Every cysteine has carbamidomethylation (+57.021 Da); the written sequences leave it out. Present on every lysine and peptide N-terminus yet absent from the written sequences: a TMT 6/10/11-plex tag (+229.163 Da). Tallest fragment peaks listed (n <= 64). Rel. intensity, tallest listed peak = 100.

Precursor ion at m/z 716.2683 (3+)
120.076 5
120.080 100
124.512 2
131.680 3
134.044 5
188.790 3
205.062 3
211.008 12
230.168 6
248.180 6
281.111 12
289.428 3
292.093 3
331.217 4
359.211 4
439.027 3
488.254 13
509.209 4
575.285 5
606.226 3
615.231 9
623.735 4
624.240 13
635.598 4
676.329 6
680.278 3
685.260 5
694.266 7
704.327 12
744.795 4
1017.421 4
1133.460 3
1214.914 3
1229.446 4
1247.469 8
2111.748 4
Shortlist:
1) EESEES(+79.97)DDDM(+15.99)GFGLFD - high, 99%
Mods: phosphorylation on S6 and oxidation on M10
Theoretical neutral mass: 2145.7812 Da
Mass error: +0.8 ppm
Explained intensity: 62%
Measured neutral mass: 2145.783 Da
Residues whose order the peaks leave open: E5-L14
Fragment matches: y1 134.044 | y2 281.111 | b1 359.211 | b2 488.254 | b3 575.285 | b4 704.327 | b7-H3PO4 1017.421 | b9-H3PO4 1247.469 | a1 331.217 | a4 676.329 | int(M(+15.99)G) 205.062 | Imm-F 120.080 | intact tag 230.168

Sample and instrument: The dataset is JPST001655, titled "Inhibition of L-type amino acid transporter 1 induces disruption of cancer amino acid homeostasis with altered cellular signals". Source organism: Homo sapiens. The sample: material: biliary tract cancer cells; strain: KKU-100; time: 15 min; extract: Fe(III)-IMAC phosphopeptide enrichment. Proteins were digested with trypsin. The measurements were made on Q Exactive.